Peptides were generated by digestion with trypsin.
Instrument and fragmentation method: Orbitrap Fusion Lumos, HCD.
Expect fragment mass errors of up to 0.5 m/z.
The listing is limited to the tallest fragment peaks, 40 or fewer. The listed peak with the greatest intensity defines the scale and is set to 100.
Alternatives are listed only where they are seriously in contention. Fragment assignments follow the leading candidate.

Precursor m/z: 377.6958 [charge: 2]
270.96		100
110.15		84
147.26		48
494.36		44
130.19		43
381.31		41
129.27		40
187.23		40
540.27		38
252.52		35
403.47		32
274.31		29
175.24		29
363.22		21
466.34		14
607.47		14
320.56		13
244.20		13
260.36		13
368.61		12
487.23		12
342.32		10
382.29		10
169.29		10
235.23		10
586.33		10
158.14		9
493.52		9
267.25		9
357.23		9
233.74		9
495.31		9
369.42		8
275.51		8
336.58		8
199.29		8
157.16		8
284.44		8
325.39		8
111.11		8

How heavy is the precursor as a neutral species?
Neutral mass = 2 × (m/z − 1.00728) = 753.377 Da.

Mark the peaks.
147.26 y1; 260.36 y2; 187.23 b2; 244.20 b3; 381.31 b4; 129.27 y1-H2O; 363.22 b4-H2O; 110.15 imm(H); 382.29 b4 iso1

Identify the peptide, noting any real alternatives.
EGGHNIK
Match probability: 90%

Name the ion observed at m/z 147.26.
Ion y1 is the peak at m/z 147.26: the last residue (K), charge 1+.

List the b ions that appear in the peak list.
b2, b3 and b4.

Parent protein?
Serine protease inhibitor Kazal-type 2 (SPINK2, P20155, Homo sapiens), residues 71 to 77.

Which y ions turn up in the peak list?
y1 and y2.